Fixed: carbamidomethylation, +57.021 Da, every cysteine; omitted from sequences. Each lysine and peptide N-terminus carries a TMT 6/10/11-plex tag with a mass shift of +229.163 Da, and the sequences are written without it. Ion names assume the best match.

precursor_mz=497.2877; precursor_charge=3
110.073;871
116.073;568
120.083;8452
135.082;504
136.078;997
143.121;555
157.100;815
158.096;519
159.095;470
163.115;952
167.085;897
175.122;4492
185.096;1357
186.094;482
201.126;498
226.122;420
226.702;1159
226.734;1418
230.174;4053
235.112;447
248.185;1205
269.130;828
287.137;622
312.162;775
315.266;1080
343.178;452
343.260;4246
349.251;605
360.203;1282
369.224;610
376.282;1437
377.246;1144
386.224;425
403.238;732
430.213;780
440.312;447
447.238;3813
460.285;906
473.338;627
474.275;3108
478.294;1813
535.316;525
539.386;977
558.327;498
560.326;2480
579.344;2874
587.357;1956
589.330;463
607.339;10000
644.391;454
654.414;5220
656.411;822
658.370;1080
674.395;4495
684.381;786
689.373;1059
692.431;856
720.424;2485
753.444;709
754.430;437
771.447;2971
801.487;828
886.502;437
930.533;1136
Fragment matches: 120.083 F immonium, 158.096 y1-NH3, 175.122 y1, 230.174 cleaved tag, 312.162 int. PVD, 315.266 a1, 343.178 y3-NH3, 343.260 b1, 360.203 y3, 430.213 y4-NH3, 440.312 b2, 447.238 y4, 539.386 b3, 560.326 y5, 654.414 b4, 689.373 y6, 801.487 b5, 930.533 b6
Plausible peptides:
- LPVDFEISGQR 99%
Mods: only the fixed ones | Elemental formula: C64[13C]4H109N16[15N]O20 | Monoisotopic mass: 1488.8139 Da | Backbone bonds with an ion: 9 of 10 | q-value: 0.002
Looks chimeric with: FTELPSIAVER (3+, m/z 497.63): 403.238 y3, 474.275 y4, 478.294 b2, 587.357 y5, 607.339 b3, 674.395 y6, 720.424 b4, 771.447 y7

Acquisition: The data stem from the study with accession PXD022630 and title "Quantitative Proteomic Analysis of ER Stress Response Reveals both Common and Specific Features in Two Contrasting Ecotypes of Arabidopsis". The sample derives from Arabidopsis thaliana. Conditions of this sample: material: whole seedlings. Proteins were proteolysed with trypsin. The spectra come from Q Exactive, and fragmentation was by HCD.